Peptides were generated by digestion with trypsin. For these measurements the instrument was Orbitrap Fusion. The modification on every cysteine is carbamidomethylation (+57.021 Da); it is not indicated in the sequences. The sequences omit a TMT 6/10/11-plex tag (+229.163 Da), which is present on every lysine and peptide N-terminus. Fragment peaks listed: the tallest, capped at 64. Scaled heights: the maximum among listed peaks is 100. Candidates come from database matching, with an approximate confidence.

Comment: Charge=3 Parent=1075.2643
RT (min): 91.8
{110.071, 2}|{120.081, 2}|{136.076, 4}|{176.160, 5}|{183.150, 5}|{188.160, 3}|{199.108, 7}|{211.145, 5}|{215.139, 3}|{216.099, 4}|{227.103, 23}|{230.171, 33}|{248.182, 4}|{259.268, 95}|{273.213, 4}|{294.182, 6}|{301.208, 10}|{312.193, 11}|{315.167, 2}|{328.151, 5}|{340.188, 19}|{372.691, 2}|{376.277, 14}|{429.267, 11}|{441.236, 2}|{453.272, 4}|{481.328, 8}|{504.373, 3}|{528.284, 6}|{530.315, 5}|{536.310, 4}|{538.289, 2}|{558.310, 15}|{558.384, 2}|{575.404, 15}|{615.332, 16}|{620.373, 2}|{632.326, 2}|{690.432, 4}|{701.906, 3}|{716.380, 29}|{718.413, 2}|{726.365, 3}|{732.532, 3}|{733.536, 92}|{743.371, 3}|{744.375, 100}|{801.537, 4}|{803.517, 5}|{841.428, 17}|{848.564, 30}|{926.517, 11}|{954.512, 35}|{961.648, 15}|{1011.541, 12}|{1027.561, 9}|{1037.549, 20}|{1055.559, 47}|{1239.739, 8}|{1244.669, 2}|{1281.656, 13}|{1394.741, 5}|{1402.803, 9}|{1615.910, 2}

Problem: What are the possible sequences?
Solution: AQEGEPLTPELLTNVYYDLN(deam)KK
Confidence: 99%

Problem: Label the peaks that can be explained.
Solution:
immonium Y: 136.08
internal PL-CO: 183.15
internal TP: 199.11
internal PL: 211.15
internal LT: 215.14
internal TN: 216.10
internal EP: 227.10
tag ion: 230.17
a1: 273.21
internal PLT-H2O: 294.18
b1: 301.21
internal PLT: 312.19
internal TNV: 315.17
internal TPE: 328.15
internal EPL: 340.19
y1: 376.28
b2: 429.27
internal EPLT: 441.24
internal PELL: 453.27
y4++: 481.33
a3: 530.32
internal PLTPE: 538.29
b3: 558.31
b4: 615.33
y6++: 620.37
y7++: 701.91
a5: 716.38
b5-H2O: 726.37
y2: 733.54
b5: 744.38
b6: 841.43
y3: 848.56
a7: 926.52
b7: 954.51
y4: 961.65
a8: 1027.56
b8-H2O: 1037.55
b8: 1055.56
y6: 1239.74
b10: 1281.66
b11: 1394.74
y7: 1402.80
y9: 1615.91

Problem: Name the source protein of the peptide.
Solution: Oligopeptidase PepF (pepF, O31605), residues 540 to 561.

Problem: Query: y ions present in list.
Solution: y1, y2, y3, y4, y6, y7 and y9.

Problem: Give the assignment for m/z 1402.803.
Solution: m/z 1402.803 is due to y7, that is, the last 7 residues (YYDLNKK), charge 1+.